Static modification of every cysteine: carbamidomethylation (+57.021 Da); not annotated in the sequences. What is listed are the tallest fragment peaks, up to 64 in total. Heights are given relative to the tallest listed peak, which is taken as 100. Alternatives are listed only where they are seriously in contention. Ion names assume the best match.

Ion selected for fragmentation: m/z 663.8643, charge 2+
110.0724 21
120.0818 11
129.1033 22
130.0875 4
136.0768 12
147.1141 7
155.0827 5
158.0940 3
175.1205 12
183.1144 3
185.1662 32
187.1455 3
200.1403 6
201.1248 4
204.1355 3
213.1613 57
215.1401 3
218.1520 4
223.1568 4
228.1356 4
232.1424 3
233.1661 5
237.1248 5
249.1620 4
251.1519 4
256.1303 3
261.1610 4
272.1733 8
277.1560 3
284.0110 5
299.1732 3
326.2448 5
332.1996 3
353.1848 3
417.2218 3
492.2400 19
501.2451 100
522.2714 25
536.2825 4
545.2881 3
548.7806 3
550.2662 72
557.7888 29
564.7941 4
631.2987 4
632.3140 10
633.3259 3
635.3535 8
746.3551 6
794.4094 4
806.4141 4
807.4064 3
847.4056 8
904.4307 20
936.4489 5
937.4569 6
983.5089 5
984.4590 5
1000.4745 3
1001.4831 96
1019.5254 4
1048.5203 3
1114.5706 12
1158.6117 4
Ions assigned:
ion	m/z
y(1)+	175.12
y(3)+	417.22
y(4)+	545.29
y(5)+	632.31
y(6)+	746.36
y(7)+	847.41
y(8)+	904.43
y(9)+	1001.48
y(9)++	501.25
y(10)+	1114.57
y(10)++	557.79
b(2)+	213.16
b(3)+	326.24
y(1)-NH3+	158.09
y(9)-NH3+	984.46
y(9)-H2O++	492.24
y(10)-H2O++	548.78
a(2)+	185.17
PG internal	155.08
PGT internal	256.13
Rank 1: VILPGTNSQNQR, 99%
Modified residues: none | Calculated mass: 1325.7052 Da

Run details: The sample was sourced from Homo sapiens. Fragmentation was carried out by HCD.